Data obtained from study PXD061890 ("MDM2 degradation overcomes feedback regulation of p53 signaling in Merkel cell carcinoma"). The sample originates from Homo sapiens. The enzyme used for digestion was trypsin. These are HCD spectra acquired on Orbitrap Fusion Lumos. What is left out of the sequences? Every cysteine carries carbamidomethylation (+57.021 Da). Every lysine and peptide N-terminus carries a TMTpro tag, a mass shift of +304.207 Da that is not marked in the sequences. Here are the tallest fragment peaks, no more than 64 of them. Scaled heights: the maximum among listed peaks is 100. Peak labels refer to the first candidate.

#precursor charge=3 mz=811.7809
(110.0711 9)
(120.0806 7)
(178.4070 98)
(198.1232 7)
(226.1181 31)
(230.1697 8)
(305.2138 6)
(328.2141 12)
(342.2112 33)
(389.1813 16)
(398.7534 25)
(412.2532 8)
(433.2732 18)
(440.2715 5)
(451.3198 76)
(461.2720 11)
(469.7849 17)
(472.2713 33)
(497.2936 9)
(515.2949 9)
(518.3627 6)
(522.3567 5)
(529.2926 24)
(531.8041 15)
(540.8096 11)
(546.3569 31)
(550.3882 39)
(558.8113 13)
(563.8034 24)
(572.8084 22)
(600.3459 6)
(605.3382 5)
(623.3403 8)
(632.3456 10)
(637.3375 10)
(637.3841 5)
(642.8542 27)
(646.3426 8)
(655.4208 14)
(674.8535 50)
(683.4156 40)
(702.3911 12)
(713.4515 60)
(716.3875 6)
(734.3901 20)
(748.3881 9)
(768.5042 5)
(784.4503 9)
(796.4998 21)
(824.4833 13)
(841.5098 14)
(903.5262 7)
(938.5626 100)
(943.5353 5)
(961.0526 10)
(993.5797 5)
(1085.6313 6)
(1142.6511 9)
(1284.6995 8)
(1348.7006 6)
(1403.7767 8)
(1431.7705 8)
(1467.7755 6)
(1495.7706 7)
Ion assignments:
110.07,imm H
120.08,imm F
198.12,int(PQ-CO)
226.12,int(PQ)
305.21,whole tag
342.21,b3²⁺
389.18,int(PQY)
398.75,b4²⁺
433.27,b1
451.32,y1
461.27,y5-NH3²⁺
469.78,y5²⁺
472.27,b5²⁺
518.36,a2
529.29,b6²⁺
546.36,b2
550.39,y2
563.80,b7-H2O²⁺
572.81,b7²⁺
637.34,b8-H2O²⁺
646.34,b8²⁺
655.42,a3
674.85,b9²⁺
683.42,b3
713.45,y3
748.39,b10²⁺
768.50,a4
796.50,b4
824.48,y4-NH3
841.51,y4
938.56,y5
943.54,b5
993.58,b6-CH4SO
1085.63,y6
1142.65,y7
1284.70,b9-CH4SO
1348.70,b9
1431.77,b10-CH4SO
1467.78,a10
1495.77,b10
Ranking:
* QIHLM[+15.9949]NSFGFPQYVK	99%
Modified residues: oxidation on M5 | Formula: C101[13C]14H175N23[15N]4O28S | Monoisotopic mass: 2432.3172 Da | Intensity explained: 72% | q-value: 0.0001